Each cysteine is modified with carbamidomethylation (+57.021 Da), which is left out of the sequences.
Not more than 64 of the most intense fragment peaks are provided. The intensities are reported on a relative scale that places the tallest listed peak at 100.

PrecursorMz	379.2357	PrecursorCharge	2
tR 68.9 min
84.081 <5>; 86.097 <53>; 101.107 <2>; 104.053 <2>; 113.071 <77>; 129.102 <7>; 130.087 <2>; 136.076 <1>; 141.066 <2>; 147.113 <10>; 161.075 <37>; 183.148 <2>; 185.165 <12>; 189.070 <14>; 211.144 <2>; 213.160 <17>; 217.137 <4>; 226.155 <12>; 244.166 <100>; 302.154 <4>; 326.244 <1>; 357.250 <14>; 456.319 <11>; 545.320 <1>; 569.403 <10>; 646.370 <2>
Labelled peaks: 147.11 [y1 +K], 244.17 [y2 +P], 357.25 [y3 +I], 456.32 [y4 +V], 569.40 [y5 +I], 189.07 [b2 +GM], 302.15 [b3 +I], 129.10 [y1-H2O], 130.09 [y1-NH3], 226.16 [y2-H2O], 161.08 [a2], 183.15 [internal IP-CO], 185.17 [internal IV-CO], 211.14 [internal IP], 213.16 [internal IV], 326.24 [internal IVI], 84.08 [K-NH3 immonium], 86.10 [L/I immonium], 101.11 [K immonium], 104.05 [M immonium]
Candidates: {"GMIVIPK": "almost certain, 99%"}
Mods: none
Formula: C35H64N8O8S
Theoretical neutral mass: 756.4568 Da
Bonds covered: 5 of 6
Order taken from the database: G1-M2

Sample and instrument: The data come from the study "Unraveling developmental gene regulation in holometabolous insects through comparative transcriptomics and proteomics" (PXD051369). Organism of origin: Bombyx mori. Sample conditions: material: whole animal; time: egg, freshly laid (white); stage: egg. The peptides come from proteins digested with trypsin. Mass spectrometer Orbitrap Exploris 480, fragmentation HCD.